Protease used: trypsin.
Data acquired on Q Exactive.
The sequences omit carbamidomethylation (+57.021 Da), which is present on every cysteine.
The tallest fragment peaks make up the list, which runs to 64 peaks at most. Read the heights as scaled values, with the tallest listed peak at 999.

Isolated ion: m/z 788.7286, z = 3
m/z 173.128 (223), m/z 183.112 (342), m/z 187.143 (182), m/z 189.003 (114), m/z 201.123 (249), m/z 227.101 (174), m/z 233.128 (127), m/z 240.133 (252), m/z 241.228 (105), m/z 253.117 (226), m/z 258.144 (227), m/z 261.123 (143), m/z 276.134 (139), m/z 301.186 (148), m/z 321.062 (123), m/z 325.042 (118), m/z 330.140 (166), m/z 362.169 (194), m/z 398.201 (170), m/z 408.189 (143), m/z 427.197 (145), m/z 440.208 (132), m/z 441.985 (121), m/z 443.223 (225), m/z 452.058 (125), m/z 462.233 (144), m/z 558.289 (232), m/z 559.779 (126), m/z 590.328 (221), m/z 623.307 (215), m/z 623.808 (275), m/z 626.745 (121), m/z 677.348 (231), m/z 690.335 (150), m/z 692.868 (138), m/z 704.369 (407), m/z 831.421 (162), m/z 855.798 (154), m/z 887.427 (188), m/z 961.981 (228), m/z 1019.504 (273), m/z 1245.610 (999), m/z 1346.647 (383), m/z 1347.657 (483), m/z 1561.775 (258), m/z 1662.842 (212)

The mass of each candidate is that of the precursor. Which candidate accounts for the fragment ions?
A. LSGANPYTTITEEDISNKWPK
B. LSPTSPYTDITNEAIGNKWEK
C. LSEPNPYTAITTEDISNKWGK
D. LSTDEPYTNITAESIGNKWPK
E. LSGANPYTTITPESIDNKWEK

Answer E: LSGANPYTTITPESIDNKWEK.

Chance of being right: 99%
What each peak is:
| m/z | ion |
|---|---|
| 173.128 | a2 |
| 183.112 | b2-18 |
| 201.123 | b2 |
| 227.101 | internal-PE |
| 233.128 | internal-PY-28 |
| 240.133 | b3-18 |
| 258.144 | b3 |
| 261.123 | internal-PY |
| 330.140 | internal-SGAN |
| 362.169 | internal-PYT |
| 443.223 | b5 |
| 462.233 | y3 |
| 590.328 | y4 |
| 623.307 | y10^2 |
| 623.808 | y10^2+i |
| 677.348 | internal-PYTTIT |
| 704.369 | y5 |
| 831.421 | y14^2 |
| 887.427 | b9-18 |
| 1019.504 | y8 |
| 1245.610 | y10 |
| 1346.647 | y11 |
| 1347.657 | y11+i |